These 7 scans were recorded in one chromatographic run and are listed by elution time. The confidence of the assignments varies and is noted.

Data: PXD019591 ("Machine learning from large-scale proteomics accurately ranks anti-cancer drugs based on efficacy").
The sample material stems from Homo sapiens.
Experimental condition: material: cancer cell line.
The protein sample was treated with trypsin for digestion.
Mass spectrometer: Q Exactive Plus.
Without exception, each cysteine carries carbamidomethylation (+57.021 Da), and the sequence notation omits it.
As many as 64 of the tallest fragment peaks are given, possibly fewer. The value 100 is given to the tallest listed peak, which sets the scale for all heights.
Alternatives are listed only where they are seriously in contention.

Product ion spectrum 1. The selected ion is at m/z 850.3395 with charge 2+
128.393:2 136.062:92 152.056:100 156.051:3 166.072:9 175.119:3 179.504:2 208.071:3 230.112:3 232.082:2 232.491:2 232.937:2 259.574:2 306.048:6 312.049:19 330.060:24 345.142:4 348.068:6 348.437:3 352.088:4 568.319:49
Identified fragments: y1 +R = 175.119, y5 = 568.319, b2 +TQ = 230.112, b3 +D = 345.142
Match: TQDPSS[Phospho]PGTT[Phospho]PPQAR
P(correct): 0.40
Other contenders: TQDPS[Phospho]S[Phospho]PGTTPPQAR [0.20]; TQDPS[Phospho]SPGTT[Phospho]PPQAR [0.10]; TQDPSS[Phospho]PGT[Phospho]TPPQAR [0.10]

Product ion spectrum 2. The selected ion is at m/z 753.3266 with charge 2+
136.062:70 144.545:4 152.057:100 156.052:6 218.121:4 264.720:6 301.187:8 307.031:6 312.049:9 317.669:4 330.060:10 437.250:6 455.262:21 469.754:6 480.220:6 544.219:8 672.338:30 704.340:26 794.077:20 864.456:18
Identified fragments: y3 +PGK = 301.187, y5 +PG = 455.262, y9 = 864.456, b4-H3PO4 = 544.219, p-H3PO4²⁺ = 704.340
Match: [Acetyl]-M[Oxidation]ERS[Phospho]PPQSPGPGK
P(correct): 0.85
Other contenders: -
Order not shown by the fragments: M1-S4, P5-S8, P9-G10, P11-K13

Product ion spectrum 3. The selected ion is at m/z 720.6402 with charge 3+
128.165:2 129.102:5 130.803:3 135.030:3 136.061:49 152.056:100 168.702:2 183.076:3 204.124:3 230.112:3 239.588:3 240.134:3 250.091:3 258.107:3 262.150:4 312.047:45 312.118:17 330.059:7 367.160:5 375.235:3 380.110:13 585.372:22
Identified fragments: y2 +SR = 262.150, y3 +L = 375.235, y5 +PL = 585.372, b2 +[Gln->pyro-Glu]-QA = 183.076, b3 +E = 312.118
Match: [Gln->pyro-Glu]-QAEMGTQEKS[Phospho]PGTS[Phospho]PLLSR
P(correct): 0.60
Other contenders: [Gln->pyro-Glu]-QAEMGTQEKSPGT[Phospho]S[Phospho]PLLSR [0.10]; [Gln->pyro-Glu]-QAEMGT[Phospho]QEKSPGTS[Phospho]PLLSR [0.10]; [Gln->pyro-Glu]-QAEMGTQEKS[Phospho]PGT[Phospho]SPLLSR [0.10]

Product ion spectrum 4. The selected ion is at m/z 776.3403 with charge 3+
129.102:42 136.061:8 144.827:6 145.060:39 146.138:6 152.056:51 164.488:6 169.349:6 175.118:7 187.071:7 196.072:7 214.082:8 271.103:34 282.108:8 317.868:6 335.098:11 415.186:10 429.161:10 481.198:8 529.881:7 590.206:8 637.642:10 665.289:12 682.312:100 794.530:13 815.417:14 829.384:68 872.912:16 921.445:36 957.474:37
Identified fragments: y2 +HD = 271.103, y6 = 682.312, y7 +F = 829.384, y8 +K = 957.474, y14²⁺ = 815.417, y15²⁺ +D = 872.912, y16²⁺ +P = 921.445, b2 +SG = 145.060, y4-NH3 = 481.198, y6-NH3 = 665.289, b3-H2O = 214.082, int. PDSE = 429.161
Match: SGSSS[Phospho]PDSEITELKFPSINHD
P(correct): 0.50
Other contenders: SGS[Phospho]SSPDSEITELKFPSINHD [0.25]; SGSS[Phospho]SPDSEITELKFPSINHD [0.10]

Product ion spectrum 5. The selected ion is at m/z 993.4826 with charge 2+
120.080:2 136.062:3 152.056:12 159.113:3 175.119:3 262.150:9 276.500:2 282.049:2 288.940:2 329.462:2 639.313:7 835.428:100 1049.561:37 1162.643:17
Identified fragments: y1 +R = 175.119, y2 +S = 262.150, y5 +TFE = 639.313, y7 +PV = 835.428, y9 +TI = 1049.561, y10 +I = 1162.643, int. S[Phospho]N = 282.049, immonium F = 120.080
Match: LATQS[Phospho]NEITIPVTFESR
P(correct): 0.60
Other contenders: LAT[Phospho]QSNEITIPVTFESR [0.30]

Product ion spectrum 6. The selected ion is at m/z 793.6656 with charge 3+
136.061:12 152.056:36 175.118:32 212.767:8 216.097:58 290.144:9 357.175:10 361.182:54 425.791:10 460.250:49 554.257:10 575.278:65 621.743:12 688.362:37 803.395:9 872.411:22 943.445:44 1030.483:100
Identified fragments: y1 +R = 175.118, y2 +D = 290.144, y3 +A = 361.182, y4 +V = 460.250, y5 +D = 575.278, y6 +L = 688.362, y7 +D = 803.395, b2 +SQ = 216.097, y8-H3PO4 = 872.411, y9-H3PO4 = 943.445, y10-H3PO4 = 1030.483, y11-NH3²⁺ = 621.743
Match: SQSSSLLDMGNMSAS[Phospho]DLDVADR
P(correct): 0.99
Other contenders: -
Order not shown by the fragments: S1-Q2, S3-S15

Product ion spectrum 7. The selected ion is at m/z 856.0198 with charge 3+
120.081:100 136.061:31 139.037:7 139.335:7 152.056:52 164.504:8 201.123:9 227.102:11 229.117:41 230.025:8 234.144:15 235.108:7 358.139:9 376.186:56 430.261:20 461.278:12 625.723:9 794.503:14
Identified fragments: y2 +SK = 234.144, y4 +PV = 430.261, b2 +LD = 229.117, b3 +F = 376.186, a2 = 201.123, int. PE = 227.102, immonium F = 120.081
Match: LDFLPEMMVDHCS[Phospho]LNSS[Phospho]PVSK
P(correct): 0.30
Other contenders: LDFLPEMMVDHCSLNS[Phospho]S[Phospho]PVSK [0.20]; LDFLPEMMVDHCS[Phospho]LNS[Phospho]SPVSK [0.05]